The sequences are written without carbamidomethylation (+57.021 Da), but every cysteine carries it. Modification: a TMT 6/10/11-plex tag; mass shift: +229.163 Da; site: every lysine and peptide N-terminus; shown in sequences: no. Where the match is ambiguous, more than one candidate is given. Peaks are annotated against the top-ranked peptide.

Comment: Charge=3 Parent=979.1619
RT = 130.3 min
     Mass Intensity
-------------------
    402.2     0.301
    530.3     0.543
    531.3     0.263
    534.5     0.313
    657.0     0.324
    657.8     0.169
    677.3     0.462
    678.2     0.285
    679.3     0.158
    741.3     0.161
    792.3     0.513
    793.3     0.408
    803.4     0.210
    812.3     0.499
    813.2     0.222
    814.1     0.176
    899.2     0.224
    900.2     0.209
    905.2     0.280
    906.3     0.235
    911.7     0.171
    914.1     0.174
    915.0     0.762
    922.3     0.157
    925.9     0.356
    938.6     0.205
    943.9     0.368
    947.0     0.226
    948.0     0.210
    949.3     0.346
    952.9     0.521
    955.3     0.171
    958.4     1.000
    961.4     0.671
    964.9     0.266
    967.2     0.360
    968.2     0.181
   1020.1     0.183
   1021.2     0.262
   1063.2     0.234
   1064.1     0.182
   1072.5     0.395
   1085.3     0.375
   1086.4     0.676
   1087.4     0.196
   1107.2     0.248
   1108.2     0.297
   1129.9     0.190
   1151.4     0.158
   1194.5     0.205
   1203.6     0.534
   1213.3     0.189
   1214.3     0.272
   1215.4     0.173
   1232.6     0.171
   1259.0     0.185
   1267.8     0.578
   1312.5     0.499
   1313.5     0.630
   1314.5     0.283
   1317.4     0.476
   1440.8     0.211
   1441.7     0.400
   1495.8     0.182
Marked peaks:
402.2,y3 +VQR
530.3,y5 +GA
677.3,y6 +F
792.3,y7 +D
905.2,y8 +L
1020.1,y9 +D
1107.2,y10 +S
925.9,y17^2
741.3,b7
899.2,b9 +AS
1312.5,b13
1440.8,b14 +Q
915.0,b18^2
958.4,b19^2 +S
1072.5,b21^2 +DL
1129.9,b22^2 +D
1203.6,b23^2 +F
1267.8,b25^2 +GA
1317.4,b26^2 +V
803.4,y15-H2O^2
1194.5,b23-H2O^2
812.3,b8 or y15^2
Best hit: IGVGGGAASSVQVQGDN(deam)TSDLDFGAVQR
Est. probability: 0.75
Also possible: IGVGGGAASSVQVQ(deam)GDNTSDLDFGAVQR 0.10; something unlisted 0.15
The fragments leave the site open.
Source protein: Phosphoribosylformylglycinamidine synthase (PFAS, O15067)
Protein positions: 459-486

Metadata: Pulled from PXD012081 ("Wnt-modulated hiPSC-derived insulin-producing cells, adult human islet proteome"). Sampled organism(s): Homo sapiens. The sample: run type: fraction series; material: hiPSC-derived pancreatic endocrine cells and adult pancreatic islets (mixed in TMT pool); extract: basic pH reversed-phase peptide fraction. The proteins underwent trypsin digestion. How were the spectra acquired? On Orbitrap Fusion, using CID. The fragment scans are low resolution (about ±0.5 m/z).